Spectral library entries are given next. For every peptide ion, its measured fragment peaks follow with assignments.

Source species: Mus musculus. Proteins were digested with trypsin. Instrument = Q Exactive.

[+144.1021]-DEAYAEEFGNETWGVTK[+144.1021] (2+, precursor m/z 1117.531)
110.071	41	?
112.363	9	?
127.524	10	?
138.055	43	?
144.065	14	?
145.109	19	cleaved tag
149.590	15	?
149.600	18	?
149.609	38	?
149.619	68	?
149.642	55	?
149.652	29	?
149.662	17	?
149.692	12	?
149.701	12	?
168.065	20	?
178.213	12	?
260.137	22	b1
291.213	73	y1
351.207	16	?
361.185	22	a2
389.179	46	b2
392.261	47	y2
410.717	13	?
428.300	16	?
447.797	18	?
460.217	100	b3
471.212	18	?
491.331	18	y3
543.174	14	?
548.351	22	y4
595.280	28	a4
623.279	45	b4
694.316	21	b5
734.432	30	y5
823.362	16	b6
910.166	18	?
952.409	20	b7
1410.328	16	?
1745.415	16	?
Probability correct: 99%